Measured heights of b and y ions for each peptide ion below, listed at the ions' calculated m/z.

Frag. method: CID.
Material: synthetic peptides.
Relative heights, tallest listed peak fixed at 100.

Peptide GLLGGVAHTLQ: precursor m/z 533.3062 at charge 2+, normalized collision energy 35
mz 171.113 intens 4.00 (b2)
mz 260.160 intens 4.00 (y2)
mz 284.197 intens 16.00 (b3)
mz 285.156 intens 3.00 (y5 2+)
mz 341.218 intens 10.00 (b4)
mz 353.206 intens 2.00 (b8 2+)
mz 361.208 intens 3.00 (y3)
mz 363.201 intens 2.00 (y7 2+)
mz 391.711 intens 12.00 (y8 2+)
mz 398.240 intens 3.00 (b5)
mz 403.730 intens 3.00 (b9 2+)
mz 448.253 intens 100.00 (y9 2+)
mz 460.272 intens 14.00 (b10 2+)
mz 497.308 intens 17.00 (b6)
mz 498.267 intens 15.00 (y4)
mz 504.795 intens 18.99 (y10 2+)
mz 568.345 intens 6.00 (b7)
mz 569.304 intens 23.00 (y5)
mz 668.373 intens 5.00 (y6)
mz 705.404 intens 5.00 (b8)
mz 725.394 intens 22.00 (y7)
mz 782.416 intens 45.00 (y8)
mz 806.452 intens 4.00 (b9)
mz 895.500 intens 10.00 (y9)
mz 919.536 intens 68.99 (b10)

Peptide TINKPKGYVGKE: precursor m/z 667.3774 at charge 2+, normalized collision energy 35
mz 215.139 intens 4.00 (b2)
mz 276.155 intens 4.00 (y2)
mz 329.182 intens 5.00 (b3)
mz 333.177 intens 6.00 (y3)
mz 432.245 intens 5.00 (y4)
mz 457.277 intens 2.00 (b4)
mz 560.311 intens 32.01 (y10 2+)
mz 593.851 intens 100.00 (b11 2+)
mz 595.309 intens 4.00 (y5)
mz 616.854 intens 3.00 (y11 2+)
mz 652.330 intens 6.00 (y6)
mz 682.425 intens 3.00 (b6)
mz 739.446 intens 2.00 (b7)
mz 877.478 intens 43.99 (y8)
mz 902.509 intens 8.00 (b8)
mz 1001.578 intens 23.00 (b9)
mz 1005.573 intens 4.00 (y9)
mz 1058.599 intens 11.00 (b10)
mz 1119.616 intens 13.00 (y10)

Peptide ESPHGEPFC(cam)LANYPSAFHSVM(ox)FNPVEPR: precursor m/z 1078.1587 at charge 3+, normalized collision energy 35
mz 401.214 intens 1.00 (y3)
mz 451.194 intens 1.00 (b4)
mz 508.215 intens 2.00 (b5)
mz 597.336 intens 13.00 (y5)
mz 637.258 intens 10.00 (b6)
mz 664.824 intens 8.00 (y11 2+)
mz 711.378 intens 6.00 (y6)
mz 738.359 intens 3.00 (y12 2+)
mz 751.822 intens 2.00 (b13 2+)
mz 773.877 intens 2.00 (y13 2+)
mz 817.393 intens 1.00 (y14 2+)
mz 858.447 intens 5.00 (y7)
mz 865.920 intens 16.00 (y15 2+)
mz 879.383 intens 2.00 (b16 2+)
mz 881.379 intens 2.00 (b8)
mz 947.451 intens 9.00 (y16 2+)
mz 952.917 intens 4.00 (b17 2+)
mz 1004.473 intens 7.00 (y17 2+)
mz 1005.482 intens 16.00 (y8)
mz 1021.447 intens 10.00 (b18 2+)
mz 1039.991 intens 14.00 (y18 2+)
mz 1041.409 intens 11.00 (b9)
mz 1064.963 intens 3.00 (b19 2+)
mz 1096.533 intens 7.00 (y19 2+)
mz 1104.551 intens 7.00 (y9)
mz 1114.497 intens 3.00 (b20 2+)
mz 1154.494 intens 3.00 (b10)
mz 1176.549 intens 5.00 (y20 2+)
mz 1191.583 intens 16.00 (y10)
mz 1225.531 intens 2.00 (b11)
mz 1250.083 intens 2.00 (y21 2+)
mz 1261.549 intens 2.00 (b22 2+)
mz 1298.609 intens 100.00 (y22 2+)
mz 1318.570 intens 7.00 (b23 2+)
mz 1328.642 intens 7.00 (y11)
mz 1339.574 intens 2.00 (b12)
mz 1363.130 intens 3.00 (y23 2+)
mz 1367.097 intens 1.00 (b24 2+)
mz 1391.641 intens 32.01 (y24 2+)
mz 1416.631 intens 6.00 (b25 2+)
mz 1460.171 intens 5.00 (y25 2+)
mz 1475.710 intens 3.00 (y12)
mz 1481.152 intens 9.00 (b26 2+)
mz 1502.637 intens 8.00 (b13)
mz 1508.697 intens 2.00 (y26 2+)
mz 1529.679 intens 2.00 (b27 2+)
mz 1546.747 intens 1.00 (y13)
mz 1633.779 intens 1.00 (y14)
mz 1730.832 intens 8.00 (y15)
mz 1904.827 intens 1.00 (b17)

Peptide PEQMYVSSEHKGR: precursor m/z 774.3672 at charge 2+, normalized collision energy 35
mz 227.103 intens 3.37 (b2)
mz 232.140 intens 8.99 (y2)
mz 355.161 intens 39.33 (b3)
mz 360.235 intens 11.24 (y3)
mz 400.704 intens 3.37 (y7 2+)
mz 486.202 intens 11.24 (b4)
mz 497.294 intens 31.47 (y4)
mz 594.753 intens 1.12 (b10 2+)
mz 597.290 intens 4.50 (y10 2+)
mz 626.337 intens 6.74 (y5)
mz 649.265 intens 17.98 (b5)
mz 658.801 intens 2.25 (b11 2+)
mz 661.320 intens 55.08 (y11 2+)
mz 687.311 intens 5.62 (b12 2+)
mz 713.369 intens 19.10 (y6)
mz 725.841 intens 21.35 (y12 2+)
mz 748.333 intens 5.62 (b6)
mz 800.401 intens 100.00 (y7)
mz 835.365 intens 4.50 (b7)
mz 899.469 intens 69.68 (y8)
mz 922.398 intens 1.12 (b8)
mz 1051.440 intens 4.50 (b9)
mz 1062.533 intens 68.55 (y9)
mz 1188.499 intens 13.49 (b10)
mz 1193.573 intens 37.08 (y10)
mz 1316.594 intens 19.10 (b11)
mz 1321.632 intens 4.50 (y11)
mz 1373.615 intens 2.25 (b12)
mz 1450.674 intens 2.25 (y12)

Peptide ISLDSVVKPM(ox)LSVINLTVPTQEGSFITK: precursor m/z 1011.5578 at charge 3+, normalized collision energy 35
mz 508.313 intens 1.00 (y4)
mz 554.288 intens 6.00 (y10 2+)
mz 603.822 intens 2.00 (y11 2+)
mz 615.335 intens 2.00 (b6)
mz 652.366 intens 3.00 (y6)
mz 654.346 intens 2.00 (y12 2+)
mz 693.389 intens 1.00 (b13 2+)
mz 714.403 intens 3.00 (b7)
mz 749.931 intens 2.00 (b14 2+)
mz 781.409 intens 3.00 (y7)
mz 806.953 intens 5.00 (b15 2+)
mz 824.451 intens 1.00 (y15 2+)
mz 842.498 intens 8.00 (b8)
mz 863.495 intens 11.00 (b16 2+)
mz 909.468 intens 2.00 (y8)
mz 914.018 intens 8.00 (b17 2+)
mz 917.501 intens 1.00 (y17 2+)
mz 939.551 intens 2.00 (b9)
mz 963.553 intens 17.00 (b18 2+)
mz 974.044 intens 2.00 (y18 2+)
mz 1086.586 intens 1.00 (b10)
mz 1107.568 intens 100.00 (y10)
mz 1126.632 intens 2.00 (b21 2+)
mz 1160.135 intens 2.00 (y21 2+)
mz 1191.153 intens 4.00 (b22 2+)
mz 1199.670 intens 1.00 (b11)
mz 1206.636 intens 13.00 (y11)
mz 1209.669 intens 3.00 (y22 2+)
mz 1219.664 intens 4.00 (b23 2+)
mz 1286.702 intens 1.00 (b12)
mz 1307.684 intens 12.00 (y12)
mz 1336.714 intens 5.00 (b25 2+)
mz 1385.771 intens 5.00 (b13)
mz 1393.256 intens 6.00 (b26 2+)
mz 1420.768 intens 1.00 (y13)
mz 1443.780 intens 2.00 (b27 2+)
mz 1498.855 intens 1.00 (b14)
mz 1534.811 intens 2.00 (y14)
mz 1926.098 intens 1.00 (b18)

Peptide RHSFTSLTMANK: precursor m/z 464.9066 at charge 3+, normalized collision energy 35
mz 147.113 intens 3.61 (y1)
mz 191.103 intens 2.41 (b3 2+)
mz 261.156 intens 8.44 (y2)
mz 264.638 intens 15.66 (b4 2+)
mz 282.644 intens 9.64 (y5 2+)
mz 294.167 intens 9.64 (b2)
mz 315.161 intens 22.89 (b5 2+)
mz 332.193 intens 19.27 (y3)
mz 339.186 intens 7.23 (y6 2+)
mz 358.677 intens 34.94 (b6 2+)
mz 381.199 intens 7.23 (b3)
mz 382.702 intens 6.02 (y7 2+)
mz 415.219 intens 37.35 (b7 2+)
mz 433.226 intens 13.26 (y8 2+)
mz 506.760 intens 2.41 (y9 2+)
mz 528.268 intens 15.66 (b4)
mz 531.263 intens 9.64 (b9 2+)
mz 550.276 intens 1.20 (y10 2+)
mz 564.281 intens 100.00 (y5)
mz 566.782 intens 12.05 (b10 2+)
mz 618.806 intens 2.41 (y11 2+)
mz 623.803 intens 7.23 (b11 2+)
mz 629.315 intens 15.66 (b5)
mz 677.365 intens 19.27 (y6)
mz 716.347 intens 24.10 (b6)
mz 764.397 intens 21.69 (y7)
mz 829.432 intens 9.64 (b7)
mz 865.445 intens 12.05 (y8)

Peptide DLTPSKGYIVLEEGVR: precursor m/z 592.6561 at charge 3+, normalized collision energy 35
mz 175.119 intens 6.33 (y1)
mz 229.118 intens 6.33 (b2)
mz 274.187 intens 10.13 (y2)
mz 295.151 intens 12.66 (y5 2+)
mz 330.166 intens 17.72 (b3)
mz 331.209 intens 46.83 (y3)
mz 350.187 intens 1.27 (b7 2+)
mz 351.693 intens 18.98 (y6 2+)
mz 401.227 intens 18.98 (y7 2+)
mz 427.219 intens 20.25 (b4)
mz 431.719 intens 3.80 (b8 2+)
mz 457.769 intens 3.80 (y8 2+)
mz 460.251 intens 43.04 (y4)
mz 488.261 intens 20.25 (b9 2+)
mz 514.251 intens 8.86 (b5)
mz 537.795 intens 48.10 (b10 2+)
mz 539.301 intens 27.86 (y9 2+)
mz 567.811 intens 10.13 (y10 2+)
mz 589.294 intens 7.59 (y5)
mz 642.346 intens 3.80 (b6)
mz 658.858 intens 43.04 (b12 2+)
mz 675.375 intens 3.80 (y12 2+)
mz 699.367 intens 2.53 (b7)
mz 702.378 intens 51.90 (y6)
mz 723.901 intens 100.00 (y13 2+)
mz 751.891 intens 30.37 (b14 2+)
mz 774.425 intens 32.91 (y14 2+)
mz 801.446 intens 35.45 (y7)
mz 862.430 intens 6.33 (b8)
mz 975.515 intens 21.52 (b9)
mz 1074.583 intens 16.46 (b10)

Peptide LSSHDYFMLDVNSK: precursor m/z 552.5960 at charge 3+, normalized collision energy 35
mz 234.145 intens 3.00 (y2)
mz 338.187 intens 35.01 (y6 2+)
mz 348.188 intens 8.00 (y3)
mz 403.707 intens 30.00 (y7 2+)
mz 425.690 intens 17.00 (b7 2+)
mz 447.256 intens 31.01 (y4)
mz 477.242 intens 38.99 (y8 2+)
mz 491.210 intens 75.00 (b8 2+)
mz 540.241 intens 6.00 (b5)
mz 562.283 intens 100.00 (y5)
mz 605.266 intens 18.01 (b10 2+)
mz 654.800 intens 6.00 (b11 2+)
mz 675.367 intens 100.00 (y6)
mz 703.305 intens 6.00 (b6)
mz 711.822 intens 2.00 (b12 2+)
mz 728.332 intens 7.00 (y12 2+)
mz 755.338 intens 2.00 (b13 2+)
mz 771.848 intens 7.00 (y13 2+)
mz 806.408 intens 25.00 (y7)
mz 850.373 intens 27.00 (b7)
mz 953.476 intens 2.00 (y8)
mz 981.413 intens 40.99 (b8)

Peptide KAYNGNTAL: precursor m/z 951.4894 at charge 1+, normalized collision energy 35
mz 363.203 intens 4.00 (b3)
mz 475.251 intens 2.00 (y5)
mz 477.246 intens 8.00 (b4)
mz 534.267 intens 10.00 (b5)
mz 589.294 intens 5.00 (y6)
mz 648.310 intens 18.01 (b6)
mz 749.358 intens 36.01 (b7)
mz 752.357 intens 17.00 (y7)
mz 820.395 intens 100.00 (b8)
mz 823.394 intens 13.00 (y8)

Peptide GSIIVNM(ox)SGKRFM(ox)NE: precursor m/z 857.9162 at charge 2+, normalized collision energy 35
mz 672.805 intens 33.33 (y11 2+)
mz 712.308 intens 100.00 (y5)
mz 729.347 intens 66.65 (y12 2+)
mz 784.390 intens 100.00 (b14 2+)
mz 785.889 intens 66.65 (y13 2+)
mz 818.408 intens 66.65 (b8)
mz 840.403 intens 66.65 (y6)
mz 984.457 intens 66.65 (y8)
mz 1159.625 intens 66.65 (b11)
mz 1245.535 intens 100.00 (y10)
mz 1344.604 intens 33.33 (y11)

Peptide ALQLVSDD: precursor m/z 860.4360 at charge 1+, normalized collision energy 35
mz 313.187 intens 13.00 (b3)
mz 336.104 intens 1.00 (y3)
mz 426.271 intens 31.01 (b4)
mz 435.172 intens 1.00 (y4)
mz 525.340 intens 100.00 (b5)
mz 548.256 intens 9.00 (y5)
mz 612.372 intens 29.00 (b6)
mz 676.315 intens 11.00 (y6)
mz 727.398 intens 40.99 (b7)
mz 789.399 intens 5.00 (y7)

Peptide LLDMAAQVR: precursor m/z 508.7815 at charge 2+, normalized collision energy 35
mz 175.119 intens 6.00 (y1)
mz 227.175 intens 23.00 (b2)
mz 274.187 intens 13.00 (y2)
mz 342.202 intens 18.99 (b3)
mz 395.697 intens 3.00 (y7 2+)
mz 402.246 intens 14.00 (y3)
mz 452.239 intens 6.00 (y8 2+)
mz 473.283 intens 48.00 (y4)
mz 544.320 intens 50.00 (y5)
mz 615.317 intens 8.00 (b6)
mz 675.361 intens 18.99 (y6)
mz 743.376 intens 9.00 (b7)
mz 790.388 intens 100.00 (y7)
mz 842.444 intens 11.00 (b8)
mz 903.472 intens 3.00 (y8)